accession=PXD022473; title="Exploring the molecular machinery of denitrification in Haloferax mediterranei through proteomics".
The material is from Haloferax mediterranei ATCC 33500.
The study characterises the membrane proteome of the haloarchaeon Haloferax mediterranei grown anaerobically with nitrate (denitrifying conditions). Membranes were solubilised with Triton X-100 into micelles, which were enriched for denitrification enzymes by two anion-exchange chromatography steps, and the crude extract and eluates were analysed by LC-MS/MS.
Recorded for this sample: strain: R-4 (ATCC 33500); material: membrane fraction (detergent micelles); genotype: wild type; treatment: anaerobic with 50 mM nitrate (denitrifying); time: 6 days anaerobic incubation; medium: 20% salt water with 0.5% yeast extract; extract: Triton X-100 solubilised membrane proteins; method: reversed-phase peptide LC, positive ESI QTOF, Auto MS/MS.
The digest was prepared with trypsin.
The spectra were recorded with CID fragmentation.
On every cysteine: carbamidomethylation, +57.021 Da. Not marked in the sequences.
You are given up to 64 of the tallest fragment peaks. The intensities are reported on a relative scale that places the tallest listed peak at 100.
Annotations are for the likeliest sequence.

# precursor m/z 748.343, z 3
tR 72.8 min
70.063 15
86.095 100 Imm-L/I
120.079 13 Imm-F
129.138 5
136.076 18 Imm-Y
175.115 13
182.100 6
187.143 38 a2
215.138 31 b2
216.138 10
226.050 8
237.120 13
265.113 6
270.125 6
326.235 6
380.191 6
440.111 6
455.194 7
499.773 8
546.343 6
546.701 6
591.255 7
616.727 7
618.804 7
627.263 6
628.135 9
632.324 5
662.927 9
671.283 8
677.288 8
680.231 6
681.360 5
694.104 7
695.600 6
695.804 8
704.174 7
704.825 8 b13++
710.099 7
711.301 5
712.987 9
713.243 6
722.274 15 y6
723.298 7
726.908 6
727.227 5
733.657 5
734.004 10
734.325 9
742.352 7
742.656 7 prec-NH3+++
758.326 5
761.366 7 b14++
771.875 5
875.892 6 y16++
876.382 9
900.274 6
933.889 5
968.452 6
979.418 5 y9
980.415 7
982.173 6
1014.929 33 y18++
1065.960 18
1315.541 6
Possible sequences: {"ITYDGFEHTSLGSLDGMEDR": 0.90}
Chemical formula: C95H143N25O36S
Matched intensity: 42%
Backbone bonds with an ion: 5 of 19
From protein: Aminotransferase (avtA, I3R379)
Protein positions: 210-229
Neutral mass: 2242.007 Da